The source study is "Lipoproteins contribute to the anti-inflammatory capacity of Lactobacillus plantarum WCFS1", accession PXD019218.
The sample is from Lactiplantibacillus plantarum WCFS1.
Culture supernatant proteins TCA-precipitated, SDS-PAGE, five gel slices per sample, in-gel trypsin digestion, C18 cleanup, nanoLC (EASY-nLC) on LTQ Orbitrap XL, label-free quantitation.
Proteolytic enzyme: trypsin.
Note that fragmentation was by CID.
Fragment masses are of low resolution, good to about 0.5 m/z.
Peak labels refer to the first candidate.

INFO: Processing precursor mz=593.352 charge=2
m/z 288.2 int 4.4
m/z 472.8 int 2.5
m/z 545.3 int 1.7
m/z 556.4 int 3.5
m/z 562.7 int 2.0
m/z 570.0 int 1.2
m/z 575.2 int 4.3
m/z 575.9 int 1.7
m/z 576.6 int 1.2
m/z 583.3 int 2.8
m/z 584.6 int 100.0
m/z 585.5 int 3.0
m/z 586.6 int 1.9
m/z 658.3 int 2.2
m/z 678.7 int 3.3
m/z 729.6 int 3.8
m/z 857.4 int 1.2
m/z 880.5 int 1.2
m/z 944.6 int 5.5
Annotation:
  288.2 y2
  472.8 y8++
  545.3 y4
  584.6 precursor-H2O++
  658.3 y5
  729.6 y6
  880.5 b8-H2O
  944.6 y8
Plausible peptides:
1. QLSKAIQELR	50%
2. QISKAIQELR	50%
Neutral mass: 1184.689 Da